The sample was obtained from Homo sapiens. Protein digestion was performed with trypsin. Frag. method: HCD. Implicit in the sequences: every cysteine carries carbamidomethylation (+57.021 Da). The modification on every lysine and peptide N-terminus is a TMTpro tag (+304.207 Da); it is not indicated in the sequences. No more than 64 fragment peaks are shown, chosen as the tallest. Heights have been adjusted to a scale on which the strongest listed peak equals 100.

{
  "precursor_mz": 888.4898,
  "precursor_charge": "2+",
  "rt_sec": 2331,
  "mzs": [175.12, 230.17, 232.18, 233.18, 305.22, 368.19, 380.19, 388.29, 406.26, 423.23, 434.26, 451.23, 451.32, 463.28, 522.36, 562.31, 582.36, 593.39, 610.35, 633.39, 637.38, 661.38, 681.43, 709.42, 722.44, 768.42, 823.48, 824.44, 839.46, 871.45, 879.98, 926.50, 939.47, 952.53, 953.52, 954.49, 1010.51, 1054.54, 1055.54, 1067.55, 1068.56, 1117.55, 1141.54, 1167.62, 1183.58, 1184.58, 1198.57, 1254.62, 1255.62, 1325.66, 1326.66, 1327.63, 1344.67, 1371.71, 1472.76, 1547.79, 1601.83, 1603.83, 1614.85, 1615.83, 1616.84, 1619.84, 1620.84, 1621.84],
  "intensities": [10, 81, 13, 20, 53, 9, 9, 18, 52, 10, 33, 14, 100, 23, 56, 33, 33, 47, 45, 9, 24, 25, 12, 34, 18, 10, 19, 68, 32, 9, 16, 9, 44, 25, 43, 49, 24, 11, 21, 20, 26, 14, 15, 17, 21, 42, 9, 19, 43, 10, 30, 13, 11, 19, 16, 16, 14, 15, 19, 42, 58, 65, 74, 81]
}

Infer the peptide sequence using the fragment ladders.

The precursor ion at m/z 888.4898 carries charge 2+, so its neutral mass is 1774.965 Da.

Reading from the C-terminal end, the y series starts at water plus a proton (19.018):
y1 451.32: +432.30 = K(+304.21)
y2 522.36: +71.04 = A
y3 593.39: +71.03 = A
y4 722.44: +129.05 = E
y5 823.48: +101.04 = T
y6 952.53: +129.05 = E
y7 1067.55: +115.02 = D
Step from the final y ion to the whole peptide (MH+): 708.42 = a gap, not read here

b ladder from the N-terminus, baseline proton = 1.007:
b1 406.26: +405.25 = T with the terminal +304.21
b2 463.28: +57.02 = G
b3 610.35: +147.07 = F
b4 709.42: +99.07 = V
b5 824.44: +115.02 = D
b7 1054.54: +230.10 = a gap consistent with E + T, or M + V
b8 1183.58: +129.04 = E
b9 1254.62: +71.04 = A
b10 1325.66: +71.04 = A
From the last b ion to the whole peptide (MH+ - H2O): 432.30 = K(+304.21)

matched_peptide = TGFVDETEAAK; calculated_mass = 1774.960 Da.

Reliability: 0.99
Annotated peaks: 451.32 = y1, 824.44 = b5, 522.36 = y2, 305.22 = tag ion, 406.26 = b1, 593.39 = y3, 610.35 = b3, 709.42 = b4, 582.36 = a3, 1068.56 = y7+i, 952.53 = y6, 463.28 = b2, 1183.58 = b8, 1067.55 = y7, 823.48 = y5, 1254.62 = b9, 722.44 = y4, 681.43 = a4, 1054.54 = b7, 1325.66 = b10